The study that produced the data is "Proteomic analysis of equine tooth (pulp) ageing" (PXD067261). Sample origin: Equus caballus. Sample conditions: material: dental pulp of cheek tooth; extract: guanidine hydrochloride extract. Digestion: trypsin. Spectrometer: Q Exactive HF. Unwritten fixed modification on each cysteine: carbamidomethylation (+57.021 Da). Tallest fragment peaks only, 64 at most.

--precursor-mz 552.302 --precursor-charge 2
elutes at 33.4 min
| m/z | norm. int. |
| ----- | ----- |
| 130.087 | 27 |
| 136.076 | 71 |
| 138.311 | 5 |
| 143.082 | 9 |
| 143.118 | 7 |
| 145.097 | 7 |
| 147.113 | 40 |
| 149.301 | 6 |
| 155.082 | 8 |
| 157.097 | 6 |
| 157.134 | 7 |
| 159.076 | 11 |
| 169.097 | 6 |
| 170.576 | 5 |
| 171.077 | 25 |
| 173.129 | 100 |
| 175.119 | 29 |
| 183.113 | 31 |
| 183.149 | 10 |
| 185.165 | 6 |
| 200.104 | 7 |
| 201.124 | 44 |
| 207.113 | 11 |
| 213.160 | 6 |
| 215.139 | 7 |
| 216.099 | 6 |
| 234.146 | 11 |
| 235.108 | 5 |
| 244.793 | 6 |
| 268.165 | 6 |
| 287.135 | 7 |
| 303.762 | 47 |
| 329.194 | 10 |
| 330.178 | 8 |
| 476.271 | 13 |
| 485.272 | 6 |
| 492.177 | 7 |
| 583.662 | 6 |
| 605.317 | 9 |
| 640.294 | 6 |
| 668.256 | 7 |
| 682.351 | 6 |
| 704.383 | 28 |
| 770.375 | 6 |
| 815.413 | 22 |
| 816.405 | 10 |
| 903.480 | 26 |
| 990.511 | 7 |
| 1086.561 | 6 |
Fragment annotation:
y1-NH3	130.09
y1	147.11
internal-SA	159.08
a2	173.13
b2-H2O	183.11
internal-AQ	200.10
b2	201.12
y2	234.15
internal-SAQ	287.14
y4	476.27
y5	605.32
y6	704.38
y7-NH3	815.41
y8	903.48
y9	990.51
Top candidate: LSAQVEELSK - 99%
Molecular formula: C47H82N12O18
Calculated monoisotopic mass: 1102.5870 Da
Backbone bonds with an ion: 7 of 9
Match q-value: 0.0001
From protein: Nuclear mitotic apparatus protein 1 (NUMA1, A0A5F5PZY4)
Protein positions: 1543-1552